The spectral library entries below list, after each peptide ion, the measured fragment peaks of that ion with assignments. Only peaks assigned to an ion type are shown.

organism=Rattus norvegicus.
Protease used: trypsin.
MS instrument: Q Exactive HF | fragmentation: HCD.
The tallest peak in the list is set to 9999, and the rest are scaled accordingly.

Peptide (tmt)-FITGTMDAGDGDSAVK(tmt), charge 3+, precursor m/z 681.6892
104.053: 1382 imm. M
120.081: 2669 imm. F
159.077: 747 TG internal
173.056: 1258 GD internal
187.071: 1036 DA internal
230.078: 525 GDG internal
230.171: 6976 whole tag
247.076: 986 MD internal
318.110: 458 MDA internal
345.105: 1111 GDGD internal
359.118: 523 DAGD internal
376.276: 9999 y_1
377.233: 1027 b_1
475.345: 8437 y_2
489.251: 735 y_8^2
490.322: 2522 b_2
546.378: 3833 y_3
591.370: 2222 b_3
633.415: 4157 y_4
648.385: 1580 b_4
731.432: 1395 b_5-H2O
748.439: 1186 y_5
749.442: 5850 b_5
805.456: 1578 y_6
880.479: 1725 b_6
977.496: 749 y_8
995.517: 4207 b_7
1066.536: 1789 b_8
1238.595: 773 b_10
Confidence in the match: 99%

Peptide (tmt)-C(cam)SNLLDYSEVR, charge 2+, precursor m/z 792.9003
112.087: 550 imm. R-NH3
136.076: 2036 imm. Y
158.093: 658 y_1-NH3
175.119: 5217 y_1
230.171: 7621 whole tag
257.160: 992 y_2-NH3
274.188: 7716 y_2
362.208: 1243 a_1
390.200: 2276 b_1
477.233: 868 b_2
591.276: 1761 b_3
653.327: 9999 y_5
676.371: 509 a_4
704.363: 2422 b_4
768.349: 930 y_6
784.398: 2633 precursor-NH3^2
817.442: 1856 b_5
881.441: 807 y_7
932.472: 8919 b_6
1095.543: 1134 b_7
1108.573: 410 y_9
1182.572: 705 b_8
1195.594: 1475 y_10
1283.622: 508 a_9
1311.610: 2583 b_9
1410.686: 833 b_10
Confidence in the match: 99%